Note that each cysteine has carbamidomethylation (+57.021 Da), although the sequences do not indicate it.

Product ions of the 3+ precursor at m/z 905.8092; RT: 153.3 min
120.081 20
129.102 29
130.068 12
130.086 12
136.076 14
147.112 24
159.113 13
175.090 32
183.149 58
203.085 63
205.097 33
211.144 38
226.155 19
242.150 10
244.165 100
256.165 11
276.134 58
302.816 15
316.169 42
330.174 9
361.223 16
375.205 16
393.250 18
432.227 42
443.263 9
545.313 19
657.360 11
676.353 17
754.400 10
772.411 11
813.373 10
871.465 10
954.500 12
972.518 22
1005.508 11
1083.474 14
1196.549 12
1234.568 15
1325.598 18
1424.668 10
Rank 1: MAIVDKNVTPILSVNDSELMIGMPK
How sure: very strong
Chemical formula: C118H203N29O37S3
Monoisotopic mass: 2714.4057 Da
Bond coverage: 12 of 24
Observed mass: 2714.406 Da
Explained peaks:
y1-H2O: 129.102
y1-NH3: 130.086
y1: 147.112
a2: 175.090
int. PI-CO: 183.149
b2: 203.085
int. PI: 211.144
y2-H2O: 226.155
y2: 244.165
b3: 316.169
y3: 375.205
y4: 432.227
int. KNVT: 443.263
y5: 545.313
y6: 676.353
b8: 871.465
b9-H2O: 954.500
b9: 972.518
y9: 1005.508
y11: 1234.568

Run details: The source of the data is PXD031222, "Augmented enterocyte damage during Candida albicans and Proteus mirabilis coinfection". Species in the dataset: Candida albicans and Proteus mirabilis HI4320. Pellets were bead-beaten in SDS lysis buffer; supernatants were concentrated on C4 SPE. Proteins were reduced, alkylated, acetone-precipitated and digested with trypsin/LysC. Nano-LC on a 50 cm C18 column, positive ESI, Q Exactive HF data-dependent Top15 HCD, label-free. The protease used was trypsin. The instrument in this experiment was Q Exactive HF.